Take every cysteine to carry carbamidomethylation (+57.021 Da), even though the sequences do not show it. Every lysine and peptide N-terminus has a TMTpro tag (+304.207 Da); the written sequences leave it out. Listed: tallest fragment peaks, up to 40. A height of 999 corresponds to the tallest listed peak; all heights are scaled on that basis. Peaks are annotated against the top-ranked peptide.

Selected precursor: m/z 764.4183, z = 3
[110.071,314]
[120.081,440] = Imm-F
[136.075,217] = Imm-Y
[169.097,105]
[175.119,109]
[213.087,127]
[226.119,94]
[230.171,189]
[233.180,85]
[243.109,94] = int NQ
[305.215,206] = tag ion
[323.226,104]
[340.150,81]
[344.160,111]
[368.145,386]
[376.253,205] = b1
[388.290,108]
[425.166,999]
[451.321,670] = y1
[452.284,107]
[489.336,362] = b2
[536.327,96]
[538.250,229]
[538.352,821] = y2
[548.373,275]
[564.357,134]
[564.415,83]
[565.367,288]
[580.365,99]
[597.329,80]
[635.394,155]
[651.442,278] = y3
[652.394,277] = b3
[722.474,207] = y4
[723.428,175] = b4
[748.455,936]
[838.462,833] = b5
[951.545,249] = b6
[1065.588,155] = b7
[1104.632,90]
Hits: {"AIYADLNQNDFAISK": "90%"}
Modifications: only the fixed ones; Chemical formula: C91[13C]14H165N21[15N]4O31; Theoretical neutral mass: 2290.2454 Da; Matched intensity: 49%; Taxon: Homo sapiens; Measured neutral mass: 2290.233 Da

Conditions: The sample derives from Homo sapiens. Sample details: material: cells. Digest: trypsin. The data were collected using HCD fragmentation.